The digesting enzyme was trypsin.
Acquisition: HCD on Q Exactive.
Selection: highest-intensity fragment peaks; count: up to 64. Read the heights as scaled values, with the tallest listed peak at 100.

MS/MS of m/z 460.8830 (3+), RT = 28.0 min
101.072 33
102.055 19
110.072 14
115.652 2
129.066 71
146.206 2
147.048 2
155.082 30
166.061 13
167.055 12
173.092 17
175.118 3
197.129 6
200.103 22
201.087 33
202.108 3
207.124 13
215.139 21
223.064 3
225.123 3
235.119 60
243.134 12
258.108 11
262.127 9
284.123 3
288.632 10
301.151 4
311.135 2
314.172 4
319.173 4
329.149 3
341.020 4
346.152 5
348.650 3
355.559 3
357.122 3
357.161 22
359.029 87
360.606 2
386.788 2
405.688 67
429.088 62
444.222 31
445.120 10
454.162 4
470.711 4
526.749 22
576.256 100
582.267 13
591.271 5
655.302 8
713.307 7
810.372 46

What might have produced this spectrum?
AGAELEPHPC(+57.02)SGR, probability 99%

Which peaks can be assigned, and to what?
| m/z | ion |
|---|---|
| 101.07 | a2 |
| 102.06 | imm(E) |
| 110.07 | imm(H) |
| 129.07 | b2 |
| 173.09 | int(AE-CO) |
| 175.12 | y1 |
| 200.10 | b3 |
| 201.09 | int(AE) |
| 207.12 | int(PH-CO) |
| 215.14 | int(EL-CO) |
| 225.12 | int(EL-H2O) |
| 235.12 | int(PH) |
| 243.13 | int(EL) |
| 258.11 | int(GAE) |
| 288.63 | y5(2+) |
| 301.15 | a4 |
| 311.14 | b4-H2O |
| 314.17 | int(AEL) |
| 319.17 | y3 |
| 329.15 | b4 |
| 348.65 | y6-NH3(2+) |
| 357.16 | y6(2+) |
| 405.69 | y7(2+) |
| 526.75 | y9(2+) |
| 576.26 | y5 |
| 582.27 | y10-H2O(2+) |
| 591.27 | y10(2+) |
| 655.30 | y12(2+) |
| 713.31 | y6 |
| 810.37 | y7 |

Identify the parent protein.
Hypocretin neuropeptide precursor (Hcrt, O55241, Mus musculus), residues 100 to 112.

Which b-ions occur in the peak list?
b2, b3 and b4.

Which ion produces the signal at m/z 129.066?
Assignment for m/z 129.066: b2, i.e. the first 2 residues (AG), charge 1+.

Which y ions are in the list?
y1, y3, y5, y6, y7, y9, y10 and y12.